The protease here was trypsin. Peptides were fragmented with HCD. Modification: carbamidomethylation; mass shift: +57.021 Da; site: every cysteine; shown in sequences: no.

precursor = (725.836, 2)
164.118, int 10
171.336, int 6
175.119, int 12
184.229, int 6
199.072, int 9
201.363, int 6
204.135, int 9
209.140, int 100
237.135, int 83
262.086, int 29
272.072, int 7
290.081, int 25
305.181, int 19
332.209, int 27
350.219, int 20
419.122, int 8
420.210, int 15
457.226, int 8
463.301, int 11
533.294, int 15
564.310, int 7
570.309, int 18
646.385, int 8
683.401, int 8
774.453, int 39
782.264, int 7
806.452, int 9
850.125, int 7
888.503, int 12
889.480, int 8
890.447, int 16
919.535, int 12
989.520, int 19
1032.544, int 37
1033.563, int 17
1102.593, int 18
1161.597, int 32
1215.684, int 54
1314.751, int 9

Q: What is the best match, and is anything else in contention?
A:
1. CEEGSNPLEFLR (near certain, 99%)

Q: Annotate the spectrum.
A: y1 (175.119), a2 (262.086), b2-H2O (272.072), b2 (290.081), b3 (419.122), y4 (564.310), y6 (774.453), y7 (888.503), y9 (1032.544), y10 (1161.597)
Looks chimeric with: HVLIVEDIIDTGK, charge 2, m/z 726.41; its peaks: y2 (204.135), b2 (237.135), y3 (305.181), b3 (350.219), y4 (420.210), b4 (463.301), y5 (533.294), y8 (890.447), y9 (989.520), y10 (1102.593), y11 (1215.684), y12 (1314.751)